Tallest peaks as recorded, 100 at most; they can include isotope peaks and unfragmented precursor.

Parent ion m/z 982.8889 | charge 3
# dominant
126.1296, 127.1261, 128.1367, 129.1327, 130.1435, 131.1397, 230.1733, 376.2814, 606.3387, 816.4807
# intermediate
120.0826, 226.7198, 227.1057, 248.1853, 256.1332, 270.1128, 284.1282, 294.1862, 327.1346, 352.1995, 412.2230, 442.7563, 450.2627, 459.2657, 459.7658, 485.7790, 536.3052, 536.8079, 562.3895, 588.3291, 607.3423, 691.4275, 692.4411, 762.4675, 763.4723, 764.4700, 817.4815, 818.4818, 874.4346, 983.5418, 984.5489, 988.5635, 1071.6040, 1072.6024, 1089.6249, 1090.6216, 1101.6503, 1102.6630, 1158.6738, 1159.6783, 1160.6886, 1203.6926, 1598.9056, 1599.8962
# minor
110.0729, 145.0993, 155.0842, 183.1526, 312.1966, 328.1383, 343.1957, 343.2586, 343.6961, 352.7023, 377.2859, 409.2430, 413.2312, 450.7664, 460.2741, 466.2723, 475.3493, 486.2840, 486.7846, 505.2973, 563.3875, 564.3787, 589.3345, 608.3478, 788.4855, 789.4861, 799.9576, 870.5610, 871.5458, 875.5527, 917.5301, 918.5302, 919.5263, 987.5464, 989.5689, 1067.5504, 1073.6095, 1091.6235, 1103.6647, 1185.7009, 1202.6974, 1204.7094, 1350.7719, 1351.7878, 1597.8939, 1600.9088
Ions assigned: 376.2814 y1, 475.3493 y2, 562.3895 y3, 691.4275 y4, 762.4675 y5, 875.5527 y6, 1101.6503 y8, 1158.6738 y9, 1597.8939 y14, 505.2973 b3, 606.3387 b4, 816.4807 b6, 917.5301 b7, 988.5635 b8, 1089.6249 b9, 1202.6974 b10, 588.3291 b4-H2O, 1071.6040 b9-H2O, 788.4855 a6, 270.1128 internal-PGD, 284.1282 internal-GPE, 294.1862 internal-TPI-H2O, 312.1966 internal-TPI, 327.1346 internal-PGDG, 459.2657 internal-TLFP, 120.0826 immonium F, 230.1733 cleaved tag, 126.1296 reporter ion, 127.1261 reporter ion, 128.1367 reporter ion, 129.1327 reporter ion, 130.1435 reporter ion, 131.1397 reporter ion, 328.1383 internal-PGDG iso1, 377.2859 y1 iso1, 460.2741 internal-TLFP iso1, 563.3875 y3 iso1, 589.3345 b4-H2O iso1, 607.3423 b4 iso1, 608.3478 b4 iso2, 692.4411 y4 iso1, 763.4723 y5 iso1, 764.4700 y5 iso2, 789.4861 a6 iso1, 817.4815 b6 iso1, 818.4818 b6 iso2, 918.5302 b7 iso1, 919.5263 b7 iso2, 989.5689 b8 iso1, 1072.6024 b9-H2O iso1, 1073.6095 b9-H2O iso2, 1090.6216 b9 iso1, 1091.6235 b9 iso2, 1102.6630 y8 iso1, 1103.6647 y8 iso2, 1159.6783 y9 iso1, 1160.6886 y9 iso2, 1598.9056 y14 iso1, 1599.8962 y14 iso2, 1600.9088 y14 iso3
Top candidate: [+229.1629]-SSTTPITATLFPGDGIGPEIAESVK[+229.1629], 99%
PTMs: a TMT 6/10/11-plex tag on the N-terminus and a TMT 6/10/11-plex tag on K25; Theoretical neutral mass: 2945.6003 Da; Cleavage: one end was not made by the enzyme

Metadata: The sample was taken from Arabidopsis thaliana. Conditions of this sample: material: whole seedlings. Digestion enzyme: trypsin. Measured on Q Exactive (HCD).